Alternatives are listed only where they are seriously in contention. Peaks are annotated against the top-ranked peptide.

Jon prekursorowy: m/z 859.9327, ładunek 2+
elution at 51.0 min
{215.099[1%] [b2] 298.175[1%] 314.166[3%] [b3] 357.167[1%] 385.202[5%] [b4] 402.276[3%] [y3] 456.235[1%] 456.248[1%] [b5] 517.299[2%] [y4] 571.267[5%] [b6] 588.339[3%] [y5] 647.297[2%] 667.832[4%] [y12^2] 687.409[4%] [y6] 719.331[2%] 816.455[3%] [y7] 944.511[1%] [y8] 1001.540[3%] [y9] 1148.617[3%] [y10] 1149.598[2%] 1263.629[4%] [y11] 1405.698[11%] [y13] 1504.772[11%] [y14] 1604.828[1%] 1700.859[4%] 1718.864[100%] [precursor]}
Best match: DVVAADFGQEVADKVR (very strong, 99%)
Modifications: none
Elemental formula: C74H119N21O26
Precursor error: -7.4 ppm
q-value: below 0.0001
Observed mass: 1717.851 Da
Order not fixed by the main ion series: D1-V2, K14-R16

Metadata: Enzyme: trypsin.